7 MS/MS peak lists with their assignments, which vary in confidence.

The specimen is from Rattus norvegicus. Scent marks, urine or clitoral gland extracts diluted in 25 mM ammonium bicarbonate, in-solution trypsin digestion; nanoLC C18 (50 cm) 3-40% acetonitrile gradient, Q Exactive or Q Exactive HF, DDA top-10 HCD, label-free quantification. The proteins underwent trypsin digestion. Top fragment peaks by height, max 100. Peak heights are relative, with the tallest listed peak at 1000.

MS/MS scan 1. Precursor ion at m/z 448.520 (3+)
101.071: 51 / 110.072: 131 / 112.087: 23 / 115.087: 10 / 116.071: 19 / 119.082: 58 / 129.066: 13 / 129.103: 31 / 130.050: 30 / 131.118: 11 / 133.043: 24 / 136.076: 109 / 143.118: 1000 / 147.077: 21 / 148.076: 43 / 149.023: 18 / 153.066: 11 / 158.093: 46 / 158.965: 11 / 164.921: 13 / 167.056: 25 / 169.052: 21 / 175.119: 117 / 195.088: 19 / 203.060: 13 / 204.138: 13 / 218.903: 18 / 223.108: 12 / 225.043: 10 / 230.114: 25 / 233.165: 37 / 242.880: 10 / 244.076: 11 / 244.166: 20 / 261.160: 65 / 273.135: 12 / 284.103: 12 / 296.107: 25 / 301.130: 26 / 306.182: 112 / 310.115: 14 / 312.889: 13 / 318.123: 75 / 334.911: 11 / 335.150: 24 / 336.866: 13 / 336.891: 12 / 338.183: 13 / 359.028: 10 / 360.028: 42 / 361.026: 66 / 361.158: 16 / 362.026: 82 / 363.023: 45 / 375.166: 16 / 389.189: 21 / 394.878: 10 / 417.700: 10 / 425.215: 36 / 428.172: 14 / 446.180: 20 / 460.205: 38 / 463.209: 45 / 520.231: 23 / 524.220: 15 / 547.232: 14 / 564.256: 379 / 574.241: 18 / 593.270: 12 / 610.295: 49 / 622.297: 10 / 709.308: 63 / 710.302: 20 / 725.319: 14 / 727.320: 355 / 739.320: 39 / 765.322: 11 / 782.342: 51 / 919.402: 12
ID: TC[+57.0215]YHGN[+0.9840]GQSYR
Chance of being right: 0.95
Modifications: carbamidomethylation on C2 and deamidation on N6
Formula: C55H78N18O20S
Intensity explained: 19%
Taxon: Rattus norvegicus
Order taken from the database: T1-Y3, G7-Q8
Peak labels: 101.071 Q immonium | 110.072 H immonium | 112.087 R-NH3 immonium | 133.043 C(cam) immonium | 136.076 Y immonium | 158.093 y1-NH3 | 175.119 y1 | 244.076 b2-H2O | 310.115 b5++ | 338.183 y2 | 425.215 y3 | 460.205 y8++ | 593.270 y5-NH3 | 610.295 y5 | 725.319 y6 | 765.322 y7-NH3 | 782.342 y7 | 919.402 y8

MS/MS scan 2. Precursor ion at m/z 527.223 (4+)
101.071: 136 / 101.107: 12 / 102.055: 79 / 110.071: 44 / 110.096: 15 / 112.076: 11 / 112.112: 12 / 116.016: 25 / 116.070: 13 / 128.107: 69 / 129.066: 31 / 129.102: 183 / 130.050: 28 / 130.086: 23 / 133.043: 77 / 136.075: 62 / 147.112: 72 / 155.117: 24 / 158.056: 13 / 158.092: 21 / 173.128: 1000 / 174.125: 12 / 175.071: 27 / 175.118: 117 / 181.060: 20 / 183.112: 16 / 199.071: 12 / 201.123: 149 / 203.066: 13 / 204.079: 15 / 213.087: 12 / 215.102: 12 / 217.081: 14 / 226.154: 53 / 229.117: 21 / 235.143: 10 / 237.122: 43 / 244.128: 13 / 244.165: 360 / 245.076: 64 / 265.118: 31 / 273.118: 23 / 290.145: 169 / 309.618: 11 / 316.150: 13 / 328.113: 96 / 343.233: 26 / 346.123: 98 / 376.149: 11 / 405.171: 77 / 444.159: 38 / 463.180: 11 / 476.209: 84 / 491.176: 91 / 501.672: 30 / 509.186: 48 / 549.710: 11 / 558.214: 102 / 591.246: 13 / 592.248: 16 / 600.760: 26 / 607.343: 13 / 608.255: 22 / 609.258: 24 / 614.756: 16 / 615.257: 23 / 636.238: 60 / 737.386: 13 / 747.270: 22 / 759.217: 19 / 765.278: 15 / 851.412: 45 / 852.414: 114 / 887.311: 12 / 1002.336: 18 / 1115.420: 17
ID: IN[+0.9840]KEC[+57.0215]C[+57.0215]HGDLLEC[+57.0215]ADDR
Chance of being right: 0.95
Modifications: deamidation on N2, carbamidomethylation on C5, carbamidomethylation on C6 and carbamidomethylation on C13
Formula: C82H132N26O33S3
Intensity explained: 26%
Taxon: Rattus norvegicus
Order taken from the database: I1-N2, K3-D9
Peak labels: 101.107 K immonium | 102.055 E immonium | 110.071 H immonium | 133.043 C(cam) immonium | 158.092 y1-NH3 | 175.118 y1 | 201.123 a2 | 229.117 b2 | 273.118 y2-NH3 | 290.145 y2 | 309.618 y5-H2O++ | 405.171 y3 | 463.180 b7-H2O++ | 476.209 y4 | 558.214 b9++ | 614.756 b10++ | 615.257 b10++ isotope | 636.238 y5 | 747.270 y6-H2O | 765.278 y6 | 1115.420 b9

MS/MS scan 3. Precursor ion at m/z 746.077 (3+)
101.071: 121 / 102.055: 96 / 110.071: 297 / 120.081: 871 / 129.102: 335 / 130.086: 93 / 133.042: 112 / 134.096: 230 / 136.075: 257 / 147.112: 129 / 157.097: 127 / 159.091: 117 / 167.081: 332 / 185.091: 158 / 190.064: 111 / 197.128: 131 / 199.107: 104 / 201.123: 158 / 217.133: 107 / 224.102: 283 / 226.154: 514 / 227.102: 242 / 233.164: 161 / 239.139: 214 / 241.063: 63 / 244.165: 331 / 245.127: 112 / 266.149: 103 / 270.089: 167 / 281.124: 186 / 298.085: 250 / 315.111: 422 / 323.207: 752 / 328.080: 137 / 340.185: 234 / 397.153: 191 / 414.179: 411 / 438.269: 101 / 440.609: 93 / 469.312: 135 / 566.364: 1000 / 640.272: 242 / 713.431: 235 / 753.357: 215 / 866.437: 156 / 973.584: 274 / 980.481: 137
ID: [+57.0215]-C[+57.0215]PVPELLGGPSVFIFPPKPK
Chance of being right: 0.70
Peak labels: 102.055 E immonium | 120.081 F immonium | 129.102 y1-H2O | 130.086 y1-NH3 | 133.042 C(cam) immonium | 147.112 y1 | 157.097 int PS-CO | 167.081 int PS-H2O | 185.091 int PS | 190.064 a1 | 197.128 int PV | 199.107 int PE-CO | 217.133 int FP-CO | 226.154 y2-H2O | 227.102 int PE | 244.165 y2 | 245.127 int FP | 315.111 b2 | 323.207 int PPK | 340.185 int PEL | 414.179 b3 | 469.312 y4 | 566.364 y5 | 640.272 b5 | 713.431 y6 | 753.357 b6 | 866.437 b7 | 973.584 y8 | 980.481 b9

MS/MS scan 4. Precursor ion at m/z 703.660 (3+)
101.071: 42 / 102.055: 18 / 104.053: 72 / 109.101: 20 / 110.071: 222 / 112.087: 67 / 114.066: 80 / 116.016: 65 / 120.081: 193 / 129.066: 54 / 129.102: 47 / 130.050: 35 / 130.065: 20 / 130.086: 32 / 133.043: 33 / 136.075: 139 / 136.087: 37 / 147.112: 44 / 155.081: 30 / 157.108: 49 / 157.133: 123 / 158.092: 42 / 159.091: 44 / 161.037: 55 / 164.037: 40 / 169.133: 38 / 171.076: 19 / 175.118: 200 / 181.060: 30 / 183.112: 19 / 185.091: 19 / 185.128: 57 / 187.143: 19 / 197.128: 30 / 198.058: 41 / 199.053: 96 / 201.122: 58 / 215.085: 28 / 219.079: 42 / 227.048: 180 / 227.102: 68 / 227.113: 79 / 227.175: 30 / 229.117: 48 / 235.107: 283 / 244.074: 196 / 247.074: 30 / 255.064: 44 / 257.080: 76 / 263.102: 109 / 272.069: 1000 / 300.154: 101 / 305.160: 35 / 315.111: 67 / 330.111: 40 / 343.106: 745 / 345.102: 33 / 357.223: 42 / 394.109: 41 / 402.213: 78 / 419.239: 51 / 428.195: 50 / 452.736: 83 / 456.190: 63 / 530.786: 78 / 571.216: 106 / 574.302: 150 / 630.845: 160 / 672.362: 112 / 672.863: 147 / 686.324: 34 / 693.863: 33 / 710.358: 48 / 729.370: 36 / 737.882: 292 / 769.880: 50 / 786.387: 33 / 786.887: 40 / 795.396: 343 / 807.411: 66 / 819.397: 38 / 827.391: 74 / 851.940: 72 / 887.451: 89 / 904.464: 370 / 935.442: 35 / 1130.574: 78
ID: C[+57.0215]Q[-17.0265]ALDM[+15.9949]MISRPPGFSPFR
Chance of being right: 0.45
Alternatives: C[+57.0215]Q[-17.0265]ALDMM[+15.9949]ISRPPGFSPFR (prob. 0.25)
The fragments leave the site open.
Peak labels (best match): 104.053 M immonium | 112.087 R-NH3 immonium | 120.081 F immonium | 133.043 a1 | 155.081 int PG | 157.108 y1-H2O | 157.133 int AL-CO | 158.092 y1-NH3 | 175.118 y1 | 183.112 int IS-H2O | 185.091 int SP | 185.128 int AL | 201.122 int IS | 229.117 int LD | 235.107 int FS | 244.074 a2 | 272.069 b2 | 300.154 int ALD | 305.160 y2-NH3 | 315.111 a3 | 343.106 b3 | 357.223 int ISR | 394.109 int DM[+15.9949]M | 402.213 y3-NH3 | 419.239 y3 | 428.195 a4 | 452.736 y8++ | 456.190 b4 | 530.786 y9++ | 571.216 b5 | 574.302 y10++ | 630.845 y11++ | 710.358 y6 | 737.882 y13-CH4SO++ | 769.880 y13++ | 795.396 y14-CH4SO++ | 807.411 y7 | 827.391 y14++ | 904.464 y8 | 1130.574 y10-NH3

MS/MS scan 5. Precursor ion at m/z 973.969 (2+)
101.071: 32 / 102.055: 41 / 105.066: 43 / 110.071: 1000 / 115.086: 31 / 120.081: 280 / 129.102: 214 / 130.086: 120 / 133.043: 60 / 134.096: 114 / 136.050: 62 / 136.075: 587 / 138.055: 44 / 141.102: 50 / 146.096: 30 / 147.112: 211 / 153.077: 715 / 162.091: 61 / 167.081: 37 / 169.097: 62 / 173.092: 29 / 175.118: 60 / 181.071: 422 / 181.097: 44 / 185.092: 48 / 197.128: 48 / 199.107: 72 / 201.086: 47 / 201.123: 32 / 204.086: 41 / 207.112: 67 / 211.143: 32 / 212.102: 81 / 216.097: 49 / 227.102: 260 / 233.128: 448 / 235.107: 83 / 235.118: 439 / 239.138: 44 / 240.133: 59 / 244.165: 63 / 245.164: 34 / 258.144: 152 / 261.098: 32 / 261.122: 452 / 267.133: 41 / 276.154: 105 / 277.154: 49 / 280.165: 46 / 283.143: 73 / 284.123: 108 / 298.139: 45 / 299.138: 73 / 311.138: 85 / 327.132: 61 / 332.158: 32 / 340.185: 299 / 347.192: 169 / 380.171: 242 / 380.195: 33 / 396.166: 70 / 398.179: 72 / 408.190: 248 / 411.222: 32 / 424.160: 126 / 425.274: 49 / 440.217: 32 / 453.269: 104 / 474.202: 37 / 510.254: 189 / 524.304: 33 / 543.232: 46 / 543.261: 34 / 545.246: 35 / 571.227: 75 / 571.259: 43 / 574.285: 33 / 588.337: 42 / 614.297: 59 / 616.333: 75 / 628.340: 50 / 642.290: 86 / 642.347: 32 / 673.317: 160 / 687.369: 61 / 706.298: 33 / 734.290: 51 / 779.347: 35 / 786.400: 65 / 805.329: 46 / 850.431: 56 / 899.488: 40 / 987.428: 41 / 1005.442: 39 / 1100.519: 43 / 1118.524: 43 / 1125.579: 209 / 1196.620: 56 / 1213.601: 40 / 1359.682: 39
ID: none found

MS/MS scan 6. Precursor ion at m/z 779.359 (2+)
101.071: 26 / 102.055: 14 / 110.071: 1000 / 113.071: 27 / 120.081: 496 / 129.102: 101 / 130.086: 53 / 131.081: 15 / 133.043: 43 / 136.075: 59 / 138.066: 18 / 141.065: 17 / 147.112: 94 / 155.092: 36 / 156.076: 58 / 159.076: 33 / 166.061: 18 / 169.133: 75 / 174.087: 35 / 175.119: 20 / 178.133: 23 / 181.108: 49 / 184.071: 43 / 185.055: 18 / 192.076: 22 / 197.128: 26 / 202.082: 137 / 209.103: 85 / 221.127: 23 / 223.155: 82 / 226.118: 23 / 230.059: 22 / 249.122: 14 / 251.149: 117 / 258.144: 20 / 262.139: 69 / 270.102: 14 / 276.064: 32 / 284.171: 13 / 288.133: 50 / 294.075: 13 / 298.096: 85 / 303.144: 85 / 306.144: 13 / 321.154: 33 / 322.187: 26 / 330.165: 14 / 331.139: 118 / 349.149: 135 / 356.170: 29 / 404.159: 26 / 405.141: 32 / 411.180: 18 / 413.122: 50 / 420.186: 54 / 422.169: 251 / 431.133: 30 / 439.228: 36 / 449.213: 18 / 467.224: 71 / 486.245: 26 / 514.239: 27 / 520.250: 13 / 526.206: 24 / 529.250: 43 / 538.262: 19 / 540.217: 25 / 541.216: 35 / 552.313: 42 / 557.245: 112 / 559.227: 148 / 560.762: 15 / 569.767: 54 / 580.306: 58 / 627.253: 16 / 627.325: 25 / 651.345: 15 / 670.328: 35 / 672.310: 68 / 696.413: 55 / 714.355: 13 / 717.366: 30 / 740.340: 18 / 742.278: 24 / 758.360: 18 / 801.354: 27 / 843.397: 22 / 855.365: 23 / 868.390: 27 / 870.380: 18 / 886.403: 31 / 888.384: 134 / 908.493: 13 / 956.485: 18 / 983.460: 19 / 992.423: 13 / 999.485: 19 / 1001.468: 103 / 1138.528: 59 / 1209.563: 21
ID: [+43.0058]-GTFAHLSELHC[+57.0215]DK
Chance of being right: 0.85
Modifications: carbamylation on the N-terminus and carbamidomethylation on C11
Formula: C66H100N20O22S
Intensity explained: 77%
Order taken from the database: G1-T2
Peak labels: 102.055 E immonium | 110.071 H immonium | 120.081 F immonium | 129.102 y1-H2O | 130.086 y1-NH3 | 133.043 C(cam) immonium | 147.112 y1 | 174.087 a2 | 181.108 int AH-CO | 184.071 b2-H2O | 202.082 b2 | 209.103 int AH | 221.127 int TF-CO | 223.155 int HL-CO | 249.122 int TF | 251.149 int HL | 262.139 y2 | 270.102 int HC[+57.0215]-CO | 276.064 int C[+57.0215]D | 298.096 int HC[+57.0215] | 321.154 a3 | 322.187 int AHL | 330.165 int LSE | 331.139 b3-H2O | 349.149 b3 | 356.170 int FAH | 404.159 y3-H2O | 405.141 y3-NH3 | 411.180 int LHC[+57.0215] | 413.122 int HC[+57.0215]D | 420.186 b4 | 422.169 y3 | 467.224 int HLSE | 526.206 int LHC[+57.0215]D | 529.250 a5 | 541.216 y4-H2O | 557.245 b5 | 559.227 y4 | 560.762 y9-H2O++ | 569.767 y9++ | 670.328 b6 | 672.310 y5 | 801.354 y6 | 868.390 b8-H2O | 870.380 y7-H2O | 886.403 b8 | 888.384 y7 | 983.460 y8-H2O | 999.485 b9 | 1001.468 y8 | 1138.528 y9 | 1209.563 y10

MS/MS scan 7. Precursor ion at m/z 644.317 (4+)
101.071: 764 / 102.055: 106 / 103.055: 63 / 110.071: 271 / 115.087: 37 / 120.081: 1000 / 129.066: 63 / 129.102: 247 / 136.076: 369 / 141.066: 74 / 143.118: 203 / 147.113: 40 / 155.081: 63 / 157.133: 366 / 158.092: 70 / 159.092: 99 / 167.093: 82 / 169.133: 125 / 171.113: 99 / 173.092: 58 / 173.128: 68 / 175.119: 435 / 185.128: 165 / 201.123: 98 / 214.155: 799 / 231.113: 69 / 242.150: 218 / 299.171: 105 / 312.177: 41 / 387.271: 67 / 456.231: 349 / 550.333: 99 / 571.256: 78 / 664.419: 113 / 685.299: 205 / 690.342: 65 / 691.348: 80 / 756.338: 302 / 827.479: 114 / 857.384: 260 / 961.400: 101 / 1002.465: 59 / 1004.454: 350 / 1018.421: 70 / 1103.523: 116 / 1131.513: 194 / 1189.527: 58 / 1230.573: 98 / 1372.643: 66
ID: [+57.0215]-ALGISPFHEYAEVVFTANDSGHR
Chance of being right: 0.30
Alternatives: ALGISPFH[+57.0215]EYAEVVFTANDSGHR (prob. 0.30); ALGISPFHE[+57.0215]YAEVVFTANDSGHR (prob. 0.10); ALGISPFHEYAE[+57.0215]VVFTANDSGHR (prob. 0.10)
The fragments leave the site open.
Peak labels (best match): 101.071 a1 | 102.055 E immonium | 110.071 H immonium | 120.081 F immonium | 129.066 b1 | 136.076 Y immonium | 143.118 int LG-CO | 155.081 int TA-H2O | 158.092 y1-NH3 | 171.113 int LG | 173.092 int TA | 173.128 int IS-CO | 175.119 y1 | 201.123 int IS | 214.155 a2 | 242.150 b2 | 299.171 b3 | 312.177 y2 | 456.231 y4 | 571.256 y5 | 685.299 y6 | 756.338 y7 | 857.384 y8 | 1004.454 y9 | 1103.523 y10 | 1372.643 b12